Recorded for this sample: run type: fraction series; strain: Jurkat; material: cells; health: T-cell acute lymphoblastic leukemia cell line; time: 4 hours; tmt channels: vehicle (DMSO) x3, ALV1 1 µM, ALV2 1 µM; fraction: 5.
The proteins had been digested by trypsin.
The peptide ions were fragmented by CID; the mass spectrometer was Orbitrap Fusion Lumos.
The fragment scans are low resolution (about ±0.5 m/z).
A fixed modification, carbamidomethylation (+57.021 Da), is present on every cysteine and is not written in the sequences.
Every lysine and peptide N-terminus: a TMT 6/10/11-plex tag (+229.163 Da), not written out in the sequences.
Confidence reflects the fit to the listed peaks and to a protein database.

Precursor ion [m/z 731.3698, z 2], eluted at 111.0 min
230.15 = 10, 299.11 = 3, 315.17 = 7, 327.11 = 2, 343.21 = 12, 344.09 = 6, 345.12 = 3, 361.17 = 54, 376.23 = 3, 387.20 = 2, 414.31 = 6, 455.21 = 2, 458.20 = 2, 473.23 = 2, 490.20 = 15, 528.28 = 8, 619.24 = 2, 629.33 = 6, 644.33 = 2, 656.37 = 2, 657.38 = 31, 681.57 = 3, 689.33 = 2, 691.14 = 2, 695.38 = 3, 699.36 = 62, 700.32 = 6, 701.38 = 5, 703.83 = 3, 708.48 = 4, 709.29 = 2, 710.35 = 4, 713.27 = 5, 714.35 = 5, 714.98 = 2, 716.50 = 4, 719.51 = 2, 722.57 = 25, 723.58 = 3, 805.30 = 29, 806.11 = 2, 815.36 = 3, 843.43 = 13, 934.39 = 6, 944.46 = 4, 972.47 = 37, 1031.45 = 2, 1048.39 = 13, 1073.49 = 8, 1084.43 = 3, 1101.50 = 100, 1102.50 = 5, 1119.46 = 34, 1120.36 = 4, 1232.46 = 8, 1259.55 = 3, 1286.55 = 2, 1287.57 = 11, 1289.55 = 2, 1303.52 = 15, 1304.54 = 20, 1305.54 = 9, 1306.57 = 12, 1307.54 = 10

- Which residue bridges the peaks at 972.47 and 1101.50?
  It works out to 129.03, which fits glutamate (E) (residue mass 129.04).

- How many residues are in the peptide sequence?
  Number of residues: 9.

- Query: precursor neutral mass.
  First m/z − 1.00728, then × 2: 1460.725 Da.

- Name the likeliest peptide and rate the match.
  {"IANEWEEWR": "firm, 99%"}

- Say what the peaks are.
  315.17: a1, 343.21: b1, 361.17: y2, 414.31: b2, 473.23: y3-NH3, 490.20: y3, 528.28: b3, 619.24: y4, 629.33: a4, 657.38: b4, 722.57: precursor-H2O^2, 805.30: y5, 806.11: y5 isotope, 843.43: b5, 934.39: y6, 944.46: a6, 972.47: b6, 1031.45: y7-NH3, 1048.39: y7, 1073.49: a7, 1084.43: b7-NH3, 1101.50: b7, 1119.46: y8, 1120.36: y8 isotope, 1259.55: a8, 1287.57: b8

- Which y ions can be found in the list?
  y2, y3, y4, y5, y6, y7 and y8.